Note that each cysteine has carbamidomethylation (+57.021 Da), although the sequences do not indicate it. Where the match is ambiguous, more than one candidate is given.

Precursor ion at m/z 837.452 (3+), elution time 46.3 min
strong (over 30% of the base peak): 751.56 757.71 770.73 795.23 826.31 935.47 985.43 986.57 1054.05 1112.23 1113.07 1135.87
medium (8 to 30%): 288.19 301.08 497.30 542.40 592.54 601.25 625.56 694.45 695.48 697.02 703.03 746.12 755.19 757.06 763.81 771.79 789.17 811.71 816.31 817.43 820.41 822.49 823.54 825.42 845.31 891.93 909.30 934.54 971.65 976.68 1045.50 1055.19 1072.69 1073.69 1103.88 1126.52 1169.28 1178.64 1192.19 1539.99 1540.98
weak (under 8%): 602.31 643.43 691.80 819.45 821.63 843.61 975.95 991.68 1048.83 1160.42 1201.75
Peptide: KIYHTSIKPLEQSYKYNELR 0.99
Modifications: none
Chemical formula: C115H180N30O33
Theoretical neutral mass: 2509.3329 Da
Backbone bonds with an ion: 12 of 19
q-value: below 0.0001
Measured neutral mass: 2509.334 Da
Stretches of unproven order: S6-I7, P9-Q12, Y16-E18, L19-R20
Annotation: y2 288.19, y5 694.45, y6 822.49, y7 985.43, y8 1072.69, y12 1539.99, y12(2+) 770.73, y15(2+) 934.54, y17(2+) 1054.05, y17(3+) 703.03, y18(3+) 757.06, y19(3+) 795.23, b4 542.40, b5 643.43, b7 843.61, b8 971.65, b13(2+) 763.81, b14(2+) 845.31, b15(2+) 909.30, b18(2+) 1112.23, y16-H2O(2+) 975.95, b7-H2O or y13-H2O(2+) 825.42, y5+i 695.48, y7+i 986.57, y8+i 1073.69, y12+i 1540.98

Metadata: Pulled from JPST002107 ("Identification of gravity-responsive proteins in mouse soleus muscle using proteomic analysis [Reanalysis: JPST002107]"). Sample organism: Mus musculus. Experimental condition: strain: C57BL/6J; material: soleus muscle; treatment: hypergravity. The protein sample was treated with trypsin for digestion. These spectra were measured on LTQ Orbitrap Elite. Fragment masses are of low resolution, good to about 0.5 m/z.